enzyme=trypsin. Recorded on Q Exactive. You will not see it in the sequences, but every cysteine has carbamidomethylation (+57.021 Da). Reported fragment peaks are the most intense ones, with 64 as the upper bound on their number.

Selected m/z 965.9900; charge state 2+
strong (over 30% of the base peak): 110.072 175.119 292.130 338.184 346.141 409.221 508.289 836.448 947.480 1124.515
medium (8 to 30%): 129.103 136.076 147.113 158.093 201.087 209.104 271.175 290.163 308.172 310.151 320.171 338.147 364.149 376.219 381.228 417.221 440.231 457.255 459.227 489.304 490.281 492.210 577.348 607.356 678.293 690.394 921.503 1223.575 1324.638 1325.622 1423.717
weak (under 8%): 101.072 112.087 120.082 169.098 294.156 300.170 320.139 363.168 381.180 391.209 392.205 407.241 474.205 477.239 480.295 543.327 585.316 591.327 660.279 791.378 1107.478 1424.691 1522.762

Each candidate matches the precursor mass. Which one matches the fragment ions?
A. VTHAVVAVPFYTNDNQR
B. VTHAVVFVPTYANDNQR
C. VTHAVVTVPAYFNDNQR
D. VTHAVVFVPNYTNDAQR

C, that is, VTHAVVTVPAYFNDNQR. The matched b and y ions number 9 for A, 9 for B, 11 for C and 8 for D.

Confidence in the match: high
Peak identities: 175.119: y1; 417.221: y3; 1124.515: y9; 1223.575: y10; 1324.638: y11; 1423.717: y12; 1522.762: y13; 338.184: b3; 409.221: b4; 508.289: b5; 607.356: b6; 158.093: y1-17; 1107.478: y9-17; 320.171: b3-18; 391.209: b4-18; 490.281: b5-18; 690.394: b7-18; 381.228: a4; 480.295: a5; 169.098: PA internal; 209.104: HA internal; 308.172: HAV internal; 310.151: THA internal; 407.241: HAVV internal; 101.072: imm(Q); 110.072: imm(H); 112.087: imm(R-17); 120.082: imm(F); 136.076: imm(Y)